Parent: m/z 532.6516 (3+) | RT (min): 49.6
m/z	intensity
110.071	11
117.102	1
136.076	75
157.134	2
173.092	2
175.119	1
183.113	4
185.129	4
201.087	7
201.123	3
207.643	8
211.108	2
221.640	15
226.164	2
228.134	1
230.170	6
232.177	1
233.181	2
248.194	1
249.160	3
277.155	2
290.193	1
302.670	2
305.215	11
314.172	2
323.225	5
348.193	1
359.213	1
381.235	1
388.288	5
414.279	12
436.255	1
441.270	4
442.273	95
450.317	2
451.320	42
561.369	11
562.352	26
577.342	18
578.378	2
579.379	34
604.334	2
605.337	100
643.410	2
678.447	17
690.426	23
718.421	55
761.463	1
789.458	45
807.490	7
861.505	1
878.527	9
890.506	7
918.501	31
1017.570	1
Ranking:
#1 [+304.2071]-HYLAEVQK[+304.2071] (confidence 0.99)
Modifications: a TMTpro tag on the N-terminus and a TMTpro tag on K8
Elemental formula: C61[13C]14H120N14[15N]4O19
Precursor mass error: +0.1 ppm
Bonds covered: 7 of 7
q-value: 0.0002
Precursor neutral mass: 1594.933 Da
Labelled peaks:
* 110.07 = Imm-H
* 136.08 = Imm-Y
* 157.13 = LA-CO internal
* 173.09 = AE-CO internal
* 185.13 = LA internal
* 201.09 = AE internal
* 221.64 = b1^2
* 226.16 = y1^2
* 228.13 = VQ internal
* 249.16 = YL-CO internal
* 277.16 = YL internal
* 290.19 = y2^2
* 305.22 = tag ion
* 314.17 = LAE internal
* 348.19 = YLA internal
* 414.28 = a1
* 442.27 = b1
* 451.32 = y1
* 561.37 = y2-H2O
* 562.35 = y2-NH3
* 577.34 = a2
* 579.38 = y2
* 605.34 = b2
* 678.45 = y3
* 690.43 = a3
* 718.42 = b3
* 761.46 = a4
* 789.46 = b4
* 807.49 = y4
* 861.51 = y5-NH3
* 878.53 = y5
* 890.51 = a5
* 918.50 = b5
* 1017.57 = b6

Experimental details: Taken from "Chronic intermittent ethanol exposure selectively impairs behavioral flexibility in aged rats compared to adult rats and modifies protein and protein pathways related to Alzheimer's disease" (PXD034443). In terms of species, the sample is from Rattus norvegicus. Recorded for this sample: material: hippocampus; time: young adult (8 weeks old at start); tmt mix: ethanol gavage and water gavage rats; fraction: 6. Protease: trypsin. Instrument of acquisition: Q Exactive HF.